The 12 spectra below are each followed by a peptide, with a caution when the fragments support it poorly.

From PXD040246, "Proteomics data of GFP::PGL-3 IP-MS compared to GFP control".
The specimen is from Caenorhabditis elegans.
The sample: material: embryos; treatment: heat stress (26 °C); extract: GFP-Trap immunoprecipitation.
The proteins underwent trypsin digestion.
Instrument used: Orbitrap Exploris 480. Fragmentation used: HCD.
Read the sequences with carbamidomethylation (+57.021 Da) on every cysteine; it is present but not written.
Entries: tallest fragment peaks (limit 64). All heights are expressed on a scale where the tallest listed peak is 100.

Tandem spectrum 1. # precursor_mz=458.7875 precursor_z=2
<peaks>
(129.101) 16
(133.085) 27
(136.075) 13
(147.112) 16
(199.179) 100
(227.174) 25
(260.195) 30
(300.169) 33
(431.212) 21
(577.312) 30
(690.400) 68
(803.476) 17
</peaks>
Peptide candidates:
#1 LIIWMLK	fairly high
Explained intensity: 85%
Assigned peaks: 129.101 -> y1-H2O+; 147.112 -> y1+; 199.179 -> a2+; 227.174 -> b2+; 260.195 -> y2+; 300.169 -> int. IW; 577.312 -> y4+; 690.400 -> y5+; 803.476 -> y6+

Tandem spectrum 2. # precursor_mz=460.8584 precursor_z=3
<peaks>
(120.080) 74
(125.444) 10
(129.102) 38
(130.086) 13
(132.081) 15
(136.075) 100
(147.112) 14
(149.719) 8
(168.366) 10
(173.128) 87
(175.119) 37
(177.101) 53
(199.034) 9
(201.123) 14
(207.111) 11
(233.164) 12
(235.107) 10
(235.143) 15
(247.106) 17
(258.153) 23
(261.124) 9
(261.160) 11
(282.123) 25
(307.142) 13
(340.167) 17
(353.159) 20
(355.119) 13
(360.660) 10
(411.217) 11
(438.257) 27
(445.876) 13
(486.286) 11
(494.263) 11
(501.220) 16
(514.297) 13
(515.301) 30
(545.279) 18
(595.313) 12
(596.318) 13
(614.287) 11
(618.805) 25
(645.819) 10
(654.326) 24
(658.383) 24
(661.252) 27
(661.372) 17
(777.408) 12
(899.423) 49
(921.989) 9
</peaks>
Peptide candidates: no confident match

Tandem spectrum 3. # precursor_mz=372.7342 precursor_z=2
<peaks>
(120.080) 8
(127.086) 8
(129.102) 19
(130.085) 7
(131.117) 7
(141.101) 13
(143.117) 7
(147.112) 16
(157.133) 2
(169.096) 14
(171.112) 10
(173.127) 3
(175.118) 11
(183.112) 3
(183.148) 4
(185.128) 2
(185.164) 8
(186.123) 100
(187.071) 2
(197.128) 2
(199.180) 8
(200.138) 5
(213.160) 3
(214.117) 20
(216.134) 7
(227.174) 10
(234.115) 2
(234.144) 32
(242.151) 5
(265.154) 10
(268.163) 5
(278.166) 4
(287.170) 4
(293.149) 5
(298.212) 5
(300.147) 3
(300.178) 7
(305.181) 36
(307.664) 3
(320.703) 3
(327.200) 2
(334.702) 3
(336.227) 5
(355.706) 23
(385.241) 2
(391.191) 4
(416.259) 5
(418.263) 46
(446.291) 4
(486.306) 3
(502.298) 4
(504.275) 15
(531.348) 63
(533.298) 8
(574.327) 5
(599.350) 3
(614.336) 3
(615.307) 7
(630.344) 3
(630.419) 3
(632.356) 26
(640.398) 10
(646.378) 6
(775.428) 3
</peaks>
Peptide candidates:
#1 NVILASK	fairly high
Explained intensity: 58%
Assigned peaks: 129.102 -> y1-H2O+; 130.085 -> y1-NH3+; 147.112 -> y1+; 157.133 -> int. LA-CO; 185.128 -> int. LA; 185.164 -> int. VI-CO; 186.123 -> a2+; 199.180 -> int. IL-CO; 213.160 -> int. VI; 214.117 -> b2+; 216.134 -> y2-H2O+; 227.174 -> int. IL; 234.144 -> y2+; 287.170 -> y3-H2O+; 298.212 -> int. ILA; 305.181 -> y3+; 327.200 -> b3+; 385.241 -> int. ILAS; 418.263 -> y4+; 531.348 -> y5+; 630.419 -> y6+

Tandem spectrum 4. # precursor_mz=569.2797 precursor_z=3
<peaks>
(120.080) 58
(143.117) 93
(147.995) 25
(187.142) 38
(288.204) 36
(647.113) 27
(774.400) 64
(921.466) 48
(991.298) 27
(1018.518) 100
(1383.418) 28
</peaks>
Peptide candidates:
#1 GISSEDVPFEEDIIR	fairly high
Explained intensity: 73%
Assigned peaks: 120.080 -> F immonium; 143.117 -> a2+; 288.204 -> y2+; 774.400 -> y6+; 921.466 -> y7+; 1018.518 -> y8+

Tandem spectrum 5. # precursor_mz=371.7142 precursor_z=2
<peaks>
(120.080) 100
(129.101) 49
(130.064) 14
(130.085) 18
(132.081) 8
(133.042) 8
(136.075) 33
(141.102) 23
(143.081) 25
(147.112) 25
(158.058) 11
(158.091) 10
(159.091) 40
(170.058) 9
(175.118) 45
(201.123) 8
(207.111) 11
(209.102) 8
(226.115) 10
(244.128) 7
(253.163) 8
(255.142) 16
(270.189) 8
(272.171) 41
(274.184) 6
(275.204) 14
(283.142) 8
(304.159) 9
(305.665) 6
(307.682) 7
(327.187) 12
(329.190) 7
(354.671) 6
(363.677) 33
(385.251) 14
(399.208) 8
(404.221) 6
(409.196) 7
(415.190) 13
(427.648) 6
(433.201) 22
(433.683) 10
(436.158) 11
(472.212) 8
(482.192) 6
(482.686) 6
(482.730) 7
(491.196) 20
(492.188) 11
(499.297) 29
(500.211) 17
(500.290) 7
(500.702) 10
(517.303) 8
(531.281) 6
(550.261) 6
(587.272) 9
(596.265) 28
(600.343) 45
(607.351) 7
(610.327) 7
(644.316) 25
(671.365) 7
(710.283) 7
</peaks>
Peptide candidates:
#1 AATNIPR	medium
Assigned peaks: 143.081 -> b2+; 158.091 -> y1-NH3+; 175.118 -> y1+; 226.115 -> b3-H2O+; 244.128 -> b3+; 255.142 -> y2-NH3+; 272.171 -> y2+; 327.187 -> y6-H2O++; 385.251 -> y3+; 499.297 -> y4+; 600.343 -> y5+

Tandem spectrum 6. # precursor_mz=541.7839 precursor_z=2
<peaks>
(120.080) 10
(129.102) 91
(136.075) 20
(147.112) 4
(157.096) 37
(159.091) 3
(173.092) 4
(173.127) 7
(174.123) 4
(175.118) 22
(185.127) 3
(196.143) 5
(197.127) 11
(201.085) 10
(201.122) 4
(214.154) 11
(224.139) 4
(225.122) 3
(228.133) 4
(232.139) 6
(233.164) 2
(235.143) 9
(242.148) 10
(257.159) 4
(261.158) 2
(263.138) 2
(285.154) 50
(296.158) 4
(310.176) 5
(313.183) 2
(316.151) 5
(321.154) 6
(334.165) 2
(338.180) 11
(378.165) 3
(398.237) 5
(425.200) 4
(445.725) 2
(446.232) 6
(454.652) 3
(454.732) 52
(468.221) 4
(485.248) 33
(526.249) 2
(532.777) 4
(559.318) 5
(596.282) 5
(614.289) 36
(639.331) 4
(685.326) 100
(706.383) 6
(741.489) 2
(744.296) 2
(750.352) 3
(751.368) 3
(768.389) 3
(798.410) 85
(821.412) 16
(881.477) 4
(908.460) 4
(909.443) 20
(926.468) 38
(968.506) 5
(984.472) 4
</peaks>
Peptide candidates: no confident match

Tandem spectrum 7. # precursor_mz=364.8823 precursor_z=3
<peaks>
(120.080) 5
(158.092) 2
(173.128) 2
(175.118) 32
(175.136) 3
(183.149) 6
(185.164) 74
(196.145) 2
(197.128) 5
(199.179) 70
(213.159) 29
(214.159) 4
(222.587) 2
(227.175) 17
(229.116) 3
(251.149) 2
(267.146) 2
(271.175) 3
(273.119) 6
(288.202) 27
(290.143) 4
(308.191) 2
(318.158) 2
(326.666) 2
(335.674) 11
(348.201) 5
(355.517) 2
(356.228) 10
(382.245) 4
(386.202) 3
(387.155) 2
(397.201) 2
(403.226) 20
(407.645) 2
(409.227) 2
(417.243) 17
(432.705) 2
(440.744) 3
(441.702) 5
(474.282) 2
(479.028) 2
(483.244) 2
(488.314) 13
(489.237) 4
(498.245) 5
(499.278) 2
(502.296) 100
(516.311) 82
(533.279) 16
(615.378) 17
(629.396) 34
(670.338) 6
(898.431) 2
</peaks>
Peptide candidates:
#1 IVPIHPNFR	low
Assigned peaks: 120.080 -> F immonium; 158.092 -> y1-NH3+; 175.118 -> y1+; 185.164 -> a2+; 213.159 -> b2+; 267.146 -> y4++; 335.674 -> y5++; 348.201 -> int. PIH; 440.744 -> y7++; 533.279 -> y4+; 670.338 -> y5+

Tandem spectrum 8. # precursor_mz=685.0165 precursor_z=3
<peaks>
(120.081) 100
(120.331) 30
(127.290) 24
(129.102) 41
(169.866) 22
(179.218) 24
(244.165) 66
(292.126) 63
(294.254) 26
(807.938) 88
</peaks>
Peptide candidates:
#1 SGFM(ox)PTRLPVSCLTM(ox)VPK	low
Assigned peaks: 120.081 -> F immonium; 129.102 -> y1-H2O+; 244.165 -> y2+; 292.126 -> b3+; 807.938 -> y14++

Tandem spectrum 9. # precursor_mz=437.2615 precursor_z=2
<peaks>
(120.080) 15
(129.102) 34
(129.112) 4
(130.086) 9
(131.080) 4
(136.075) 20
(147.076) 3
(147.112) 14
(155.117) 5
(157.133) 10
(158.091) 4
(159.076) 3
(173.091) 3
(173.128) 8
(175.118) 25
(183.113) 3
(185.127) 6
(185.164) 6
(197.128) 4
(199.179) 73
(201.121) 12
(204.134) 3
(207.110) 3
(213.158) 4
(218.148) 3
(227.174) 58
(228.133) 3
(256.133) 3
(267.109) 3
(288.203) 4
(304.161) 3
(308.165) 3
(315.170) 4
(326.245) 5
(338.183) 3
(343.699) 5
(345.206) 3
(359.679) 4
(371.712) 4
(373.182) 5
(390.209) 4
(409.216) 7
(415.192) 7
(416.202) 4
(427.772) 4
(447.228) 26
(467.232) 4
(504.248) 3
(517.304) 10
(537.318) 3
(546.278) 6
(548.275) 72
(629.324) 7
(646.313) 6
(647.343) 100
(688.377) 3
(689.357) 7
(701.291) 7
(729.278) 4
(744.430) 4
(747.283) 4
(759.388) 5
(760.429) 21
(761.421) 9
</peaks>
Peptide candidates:
#1 ILVTGGASR	fairly high
Explained intensity: 63%
Assigned peaks: 129.112 -> R immonium; 131.080 -> int. TG-CO; 158.091 -> y1-NH3+; 159.076 -> int. TG; 173.128 -> int. VT-CO; 175.118 -> y1+; 183.113 -> int. VT-H2O; 185.164 -> int. LV-CO; 199.179 -> a2+; 201.121 -> int. VT; 213.158 -> int. LV; 227.174 -> b2+; 315.170 -> y7-H2O++; 326.245 -> b3+; 371.712 -> y8-H2O++; 373.182 -> y4-NH3+; 390.209 -> y4+; 447.228 -> y5+; 548.275 -> y6+; 647.343 -> y7+; 760.429 -> y8+

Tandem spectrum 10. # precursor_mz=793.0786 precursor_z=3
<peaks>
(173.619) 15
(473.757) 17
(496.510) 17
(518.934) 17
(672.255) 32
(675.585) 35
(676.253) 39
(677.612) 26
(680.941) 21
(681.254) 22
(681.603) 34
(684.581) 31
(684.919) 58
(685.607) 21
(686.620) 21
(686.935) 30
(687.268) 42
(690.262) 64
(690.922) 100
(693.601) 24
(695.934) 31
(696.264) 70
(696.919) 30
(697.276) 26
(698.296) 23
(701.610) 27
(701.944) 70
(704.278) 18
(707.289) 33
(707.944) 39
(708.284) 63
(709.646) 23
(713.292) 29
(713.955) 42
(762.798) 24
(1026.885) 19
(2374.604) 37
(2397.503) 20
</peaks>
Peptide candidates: no reliable match

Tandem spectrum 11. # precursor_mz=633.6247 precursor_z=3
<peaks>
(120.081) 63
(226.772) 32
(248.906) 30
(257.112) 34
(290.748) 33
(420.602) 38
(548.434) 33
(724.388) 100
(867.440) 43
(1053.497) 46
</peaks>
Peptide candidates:
#1 SSHFNCLDDVFSELTK	low
Assigned peaks: 120.081 -> F immonium; 724.388 -> y6+; 1053.497 -> y9+

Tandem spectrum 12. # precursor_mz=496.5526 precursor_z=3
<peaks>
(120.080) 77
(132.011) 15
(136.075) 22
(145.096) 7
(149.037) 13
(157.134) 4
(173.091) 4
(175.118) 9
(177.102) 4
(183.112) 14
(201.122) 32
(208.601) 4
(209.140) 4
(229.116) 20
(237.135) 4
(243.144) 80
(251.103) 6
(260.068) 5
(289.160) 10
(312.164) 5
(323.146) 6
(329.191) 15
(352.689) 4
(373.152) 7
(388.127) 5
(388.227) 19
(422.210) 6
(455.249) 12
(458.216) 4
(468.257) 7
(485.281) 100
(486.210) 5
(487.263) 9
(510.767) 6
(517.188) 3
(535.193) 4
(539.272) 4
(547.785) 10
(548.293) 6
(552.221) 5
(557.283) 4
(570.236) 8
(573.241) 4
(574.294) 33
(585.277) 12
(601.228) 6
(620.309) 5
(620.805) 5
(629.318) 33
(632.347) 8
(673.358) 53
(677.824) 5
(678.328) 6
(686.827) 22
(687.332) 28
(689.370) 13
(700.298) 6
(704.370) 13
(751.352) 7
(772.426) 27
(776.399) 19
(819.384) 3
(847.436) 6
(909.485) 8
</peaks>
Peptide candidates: unassigned